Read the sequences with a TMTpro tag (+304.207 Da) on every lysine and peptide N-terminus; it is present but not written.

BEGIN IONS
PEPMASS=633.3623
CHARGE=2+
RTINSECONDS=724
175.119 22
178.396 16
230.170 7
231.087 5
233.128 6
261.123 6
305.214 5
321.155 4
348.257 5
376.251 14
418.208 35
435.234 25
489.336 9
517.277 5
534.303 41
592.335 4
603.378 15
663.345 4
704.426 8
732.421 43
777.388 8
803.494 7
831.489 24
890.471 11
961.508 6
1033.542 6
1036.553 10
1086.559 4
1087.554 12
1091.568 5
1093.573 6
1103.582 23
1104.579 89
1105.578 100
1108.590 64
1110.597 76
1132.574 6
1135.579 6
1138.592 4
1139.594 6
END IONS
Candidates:
1. AINEVPYR: high
Modified residues: only the fixed ones
Formula: C51[13C]7H93N13[15N]2O16
Monoisotopic mass: 1264.7100 Da
Bond coverage: 6 of 7
Neutral mass: 1264.710 Da
Annotation: 175.12 (y1), 435.23 (y3), 534.30 (y4), 663.35 (y5), 777.39 (y6), 890.47 (y7), 376.25 (b1), 489.34 (b2), 603.38 (b3), 732.42 (b4), 831.49 (b5), 321.16 (y2-17), 418.21 (y3-17), 517.28 (y4-17), 348.26 (a1), 704.43 (a4), 803.49 (a5), 305.21 (tag ion)

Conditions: This one is from Saccharomyces cerevisiae. Cells harvested by centrifugation, rinsed with 20% TCA, digested, TMT-labelled and multiplexed; proteome and phosphopeptide-enriched fractions analysed on Orbitrap Fusion Lumos and Orbitrap Eclipse. The sample: strain: W303; material: cells; genotype: wild type; medium: YEPD (yeast extract, peptone, glucose); method: TMT isobaric labelling. For digestion, trypsin was used. Which fragmentation method? HCD.